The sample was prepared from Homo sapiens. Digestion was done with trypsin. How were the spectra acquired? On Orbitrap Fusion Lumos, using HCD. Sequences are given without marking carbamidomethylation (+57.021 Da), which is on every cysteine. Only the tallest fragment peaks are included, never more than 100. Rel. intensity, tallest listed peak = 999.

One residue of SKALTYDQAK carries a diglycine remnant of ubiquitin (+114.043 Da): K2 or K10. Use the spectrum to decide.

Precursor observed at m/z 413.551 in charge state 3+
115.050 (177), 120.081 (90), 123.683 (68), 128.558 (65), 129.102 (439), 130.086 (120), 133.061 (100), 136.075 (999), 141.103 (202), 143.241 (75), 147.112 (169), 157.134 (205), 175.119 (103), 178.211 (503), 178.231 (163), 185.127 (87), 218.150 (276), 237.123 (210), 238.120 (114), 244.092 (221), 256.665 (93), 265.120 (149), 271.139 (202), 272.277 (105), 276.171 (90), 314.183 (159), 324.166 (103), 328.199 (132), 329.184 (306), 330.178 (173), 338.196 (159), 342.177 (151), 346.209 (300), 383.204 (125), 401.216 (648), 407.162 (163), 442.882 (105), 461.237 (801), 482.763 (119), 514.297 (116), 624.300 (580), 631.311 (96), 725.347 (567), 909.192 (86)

The peptide is SK[GG]ALTYDQAK, with the modification on K2. The modification must be on K2, not on K10, to fit b3 at 401.216, y4 at 461.237 and y5 at 624.300.

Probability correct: 99%
Fragment assignments: 129.102 -> y1-H2O, 130.086 -> y1-NH3, 136.075 -> Y immonium, 147.112 -> y1, 157.134 -> internal AL-CO, 185.127 -> internal AL, 218.150 -> y2, 237.123 -> internal TY-CO, 244.092 -> internal DQ, 265.120 -> internal TY, 314.183 -> internal K[GG]A, 328.199 -> y3-H2O, 329.184 -> y3-NH3, 330.178 -> b2, 346.209 -> y3, 383.204 -> b3-H2O, 401.216 -> b3, 461.237 -> y4, 514.297 -> b4, 624.300 -> y5, 725.347 -> y6